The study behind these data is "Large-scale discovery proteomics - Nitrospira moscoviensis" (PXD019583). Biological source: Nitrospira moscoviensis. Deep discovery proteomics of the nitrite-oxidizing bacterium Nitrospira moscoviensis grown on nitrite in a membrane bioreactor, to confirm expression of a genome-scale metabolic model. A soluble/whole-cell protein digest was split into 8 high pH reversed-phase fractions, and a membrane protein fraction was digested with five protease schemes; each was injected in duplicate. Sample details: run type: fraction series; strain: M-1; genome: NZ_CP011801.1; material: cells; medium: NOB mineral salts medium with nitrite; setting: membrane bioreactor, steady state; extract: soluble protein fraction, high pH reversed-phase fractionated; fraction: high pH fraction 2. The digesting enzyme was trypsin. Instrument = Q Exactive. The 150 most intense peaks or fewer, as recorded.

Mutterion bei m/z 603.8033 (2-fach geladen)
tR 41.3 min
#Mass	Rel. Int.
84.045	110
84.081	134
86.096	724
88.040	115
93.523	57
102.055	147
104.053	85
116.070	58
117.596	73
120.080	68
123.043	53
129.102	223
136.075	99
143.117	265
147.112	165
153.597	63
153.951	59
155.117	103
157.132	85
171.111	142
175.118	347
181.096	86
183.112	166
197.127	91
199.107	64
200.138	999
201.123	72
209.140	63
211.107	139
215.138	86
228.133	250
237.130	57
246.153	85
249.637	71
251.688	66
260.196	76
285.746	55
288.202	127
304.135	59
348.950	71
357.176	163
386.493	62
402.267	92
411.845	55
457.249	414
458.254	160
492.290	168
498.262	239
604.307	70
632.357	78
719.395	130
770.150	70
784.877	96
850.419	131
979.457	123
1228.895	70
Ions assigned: 200.138 [a2], 86.096 [imm L/I], 228.133 [b2], 129.102 [y1-H2O], 147.112 [y1], 357.176 [b3], 102.055 [imm E], 211.107 [b2-NH3], 84.081 [imm K-NH3], 850.419 [y8], 719.395 [y7], 979.457 [y9], 84.045 [imm E-H2O], 402.267 [y4], 104.053 [imm M], 632.357 [y6], 260.196 [y2]
Likeliest peptide: NLEMSTEAAIK
Confidence: 0.99
Lower-ranked matches: none in contention
Modifications: none
Error: -3.4 ppm
Matched intensity: 47%
Backbone bonds with an ion: 7 of 10
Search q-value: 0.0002
Order not shown by the fragments: N1-L2, T6-E7